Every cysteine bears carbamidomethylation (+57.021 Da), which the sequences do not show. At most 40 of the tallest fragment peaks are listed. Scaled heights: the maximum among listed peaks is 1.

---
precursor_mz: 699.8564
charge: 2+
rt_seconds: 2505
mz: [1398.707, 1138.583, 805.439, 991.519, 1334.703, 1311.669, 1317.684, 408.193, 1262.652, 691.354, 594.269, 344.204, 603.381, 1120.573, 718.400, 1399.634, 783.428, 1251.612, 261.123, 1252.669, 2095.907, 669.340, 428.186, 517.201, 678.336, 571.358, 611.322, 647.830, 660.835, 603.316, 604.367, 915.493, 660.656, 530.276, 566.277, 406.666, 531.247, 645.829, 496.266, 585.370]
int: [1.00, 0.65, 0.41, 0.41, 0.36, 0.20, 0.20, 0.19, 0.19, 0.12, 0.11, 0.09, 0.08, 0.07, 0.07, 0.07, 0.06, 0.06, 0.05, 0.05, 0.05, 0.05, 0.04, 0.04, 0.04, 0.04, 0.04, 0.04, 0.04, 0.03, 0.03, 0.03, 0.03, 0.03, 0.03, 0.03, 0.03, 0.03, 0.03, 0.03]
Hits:
  M(ox)IFWSDQSLKK (prob. 99%)
Mods: oxidation on M1
Theoretical neutral mass: 1397.7013 Da
Mass error: -2.2 ppm
Matched intensity: 65%
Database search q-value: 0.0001
Observed mass: 1397.698 Da
Stretches of unproven order: M1-I2, Q7-K11
Assignments: 1398.707: precursor; 1138.583: y9; 805.439: y7; 991.519: y8; 408.193: b3; 691.354: precursor-17^2; 594.269: b4; 603.381: y5; 1120.573: y9-18; 718.400: y6; 261.123: b2; 517.201: int WSDQ; 530.276: b4-64; 566.277: a4; 496.266: y8^2; 585.370: y5-18

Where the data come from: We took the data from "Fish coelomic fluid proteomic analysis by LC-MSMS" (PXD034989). The digesting enzyme was trypsin. The measurements were made on timsTOF Pro.